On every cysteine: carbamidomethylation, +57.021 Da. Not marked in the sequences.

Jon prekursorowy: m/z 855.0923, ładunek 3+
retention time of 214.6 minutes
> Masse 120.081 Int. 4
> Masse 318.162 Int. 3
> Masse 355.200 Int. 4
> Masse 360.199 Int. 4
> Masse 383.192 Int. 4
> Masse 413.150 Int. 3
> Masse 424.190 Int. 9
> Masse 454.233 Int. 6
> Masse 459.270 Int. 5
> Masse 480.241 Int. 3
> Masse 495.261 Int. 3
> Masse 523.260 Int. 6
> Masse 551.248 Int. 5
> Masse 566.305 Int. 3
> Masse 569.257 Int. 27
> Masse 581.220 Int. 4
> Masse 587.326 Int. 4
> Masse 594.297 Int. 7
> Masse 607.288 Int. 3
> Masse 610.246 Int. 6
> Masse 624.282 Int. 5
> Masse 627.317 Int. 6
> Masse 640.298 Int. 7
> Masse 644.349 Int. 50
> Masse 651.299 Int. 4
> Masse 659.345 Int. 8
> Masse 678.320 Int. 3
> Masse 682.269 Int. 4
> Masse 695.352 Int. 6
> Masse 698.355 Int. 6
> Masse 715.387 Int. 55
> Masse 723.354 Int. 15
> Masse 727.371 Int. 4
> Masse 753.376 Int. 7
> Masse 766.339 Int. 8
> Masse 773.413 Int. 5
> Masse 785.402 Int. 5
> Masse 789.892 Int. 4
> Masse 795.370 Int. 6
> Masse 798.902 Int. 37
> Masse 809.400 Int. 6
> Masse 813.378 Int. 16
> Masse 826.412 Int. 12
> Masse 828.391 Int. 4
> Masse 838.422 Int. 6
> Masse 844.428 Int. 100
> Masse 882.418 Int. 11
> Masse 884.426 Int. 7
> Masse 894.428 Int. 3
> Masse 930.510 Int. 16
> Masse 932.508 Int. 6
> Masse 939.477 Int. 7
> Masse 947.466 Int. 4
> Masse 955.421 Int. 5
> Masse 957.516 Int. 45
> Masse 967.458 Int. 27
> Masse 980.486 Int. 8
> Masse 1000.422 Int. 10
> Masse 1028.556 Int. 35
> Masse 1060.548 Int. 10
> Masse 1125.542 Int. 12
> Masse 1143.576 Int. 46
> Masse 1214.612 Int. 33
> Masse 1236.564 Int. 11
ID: LYM[+15.9949]VAEPFPDGLADAIEAGQVNAR, 0.99
Modifications: oxidation on M3; Elemental formula: C113H175N29O37S; Precursor error: +4.9 ppm; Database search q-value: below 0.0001; Protein match: Elongation factor 2, putative (BN1205_043820, B6KID3); Residues: 576-599; Organism: Toxoplasma gondii; Stretches of unproven order: L1-M3, E6-F8, P9-G11, N22-R24
Explained peaks:
> Masse 120.081 Int. 4 = F immonium
> Masse 318.162 Int. 3 = ?
> Masse 355.200 Int. 4 = ?
> Masse 360.199 Int. 4 = y3
> Masse 383.192 Int. 4 = int. PDGL
> Masse 413.150 Int. 3 = ?
> Masse 424.190 Int. 9 = b3
> Masse 454.233 Int. 6 = int. PDGLA
> Masse 459.270 Int. 5 = y4
> Masse 480.241 Int. 3 = ?
> Masse 495.261 Int. 3 = a4
> Masse 523.260 Int. 6 = b4
> Masse 551.248 Int. 5 = ?
> Masse 566.305 Int. 3 = a5
> Masse 569.257 Int. 27 = int. PDGLAD
> Masse 581.220 Int. 4 = ?
> Masse 587.326 Int. 4 = y5
> Masse 594.297 Int. 7 = b5
> Masse 607.288 Int. 3 = ?
> Masse 610.246 Int. 6 = ?
> Masse 624.282 Int. 5 = ?
> Masse 627.317 Int. 6 = y6-17
> Masse 640.298 Int. 7 = ?
> Masse 644.349 Int. 50 = y6
> Masse 651.299 Int. 4 = ?
> Masse 659.345 Int. 8 = b6-64
> Masse 678.320 Int. 3 = ?
> Masse 682.269 Int. 4 = ?
> Masse 695.352 Int. 6 = ?
> Masse 698.355 Int. 6 = y7-17
> Masse 715.387 Int. 55 = y7
> Masse 723.354 Int. 15 = ?
> Masse 727.371 Int. 4 = ?
> Masse 753.376 Int. 7 = ?
> Masse 766.339 Int. 8 = ?
> Masse 773.413 Int. 5 = ?
> Masse 785.402 Int. 5 = ?
> Masse 789.892 Int. 4 = y16-18^2
> Masse 795.370 Int. 6 = ?
> Masse 798.902 Int. 37 = y16^2
> Masse 809.400 Int. 6 = ?
> Masse 813.378 Int. 16 = ?
> Masse 826.412 Int. 12 = y8-18
> Masse 828.391 Int. 4 = ?
> Masse 838.422 Int. 6 = ?
> Masse 844.428 Int. 100 = y8
> Masse 882.418 Int. 11 = ?
> Masse 884.426 Int. 7 = ?
> Masse 894.428 Int. 3 = ?
> Masse 930.510 Int. 16 = ?
> Masse 932.508 Int. 6 = ?
> Masse 939.477 Int. 7 = ?
> Masse 947.466 Int. 4 = ?
> Masse 955.421 Int. 5 = ?
> Masse 957.516 Int. 45 = y9
> Masse 967.458 Int. 27 = b8
> Masse 980.486 Int. 8 = ?
> Masse 1000.422 Int. 10 = ?
> Masse 1028.556 Int. 35 = y10
> Masse 1060.548 Int. 10 = ?
> Masse 1125.542 Int. 12 = ?
> Masse 1143.576 Int. 46 = y11
> Masse 1214.612 Int. 33 = y12
> Masse 1236.564 Int. 11 = b11

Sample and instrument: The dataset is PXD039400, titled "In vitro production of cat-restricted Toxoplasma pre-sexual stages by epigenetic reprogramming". Species in the dataset: Homo sapiens and Toxoplasma gondii RH. Proteins were cut into peptides with trypsin. Run on Q Exactive HF.